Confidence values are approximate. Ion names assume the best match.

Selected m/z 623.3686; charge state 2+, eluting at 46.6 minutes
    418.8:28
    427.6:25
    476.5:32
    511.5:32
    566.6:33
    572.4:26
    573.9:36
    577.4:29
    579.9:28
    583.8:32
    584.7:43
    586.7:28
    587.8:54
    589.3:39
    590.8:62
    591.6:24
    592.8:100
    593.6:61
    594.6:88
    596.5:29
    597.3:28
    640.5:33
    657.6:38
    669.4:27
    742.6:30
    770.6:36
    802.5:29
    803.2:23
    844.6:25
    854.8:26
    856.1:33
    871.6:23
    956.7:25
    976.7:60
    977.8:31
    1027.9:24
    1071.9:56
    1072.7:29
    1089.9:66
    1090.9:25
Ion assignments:
  476.5 y4
  976.7 y9
  1089.9 y10 +I
  657.6 b6
  770.6 b7 +L
  871.6 b8 +T
  1071.9 b10 +LS
  572.4 y5-NH3
  511.5 b5-H2O
  854.8 b8-NH3
  742.6 a7
  956.7 a9
  977.8 y9 M+1
  1072.7 b10 M+1
  1090.9 y10 M+1
Peptide call: RIGTTQLTLSR, probability 99%
Formula: C52H96N18O17; Mass error: +2.1 ppm; Bond coverage: 6 of 10; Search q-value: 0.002; Protein: fructose-bisphosphatase (JK351_18320, A0A8T5C6Z5)

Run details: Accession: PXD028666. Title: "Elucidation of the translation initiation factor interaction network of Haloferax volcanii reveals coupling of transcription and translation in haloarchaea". Sample origin: Haloferax volcanii. Recorded for this sample: material: cytoplasmic extract, nickel affinity eluate; extract: His6-tag co-affinity isolation, tryptic digest. Enzyme: trypsin. Fragmentation by CID; spectra measured on LTQ Orbitrap Velos. The fragment scans are low resolution (about ±0.5 m/z).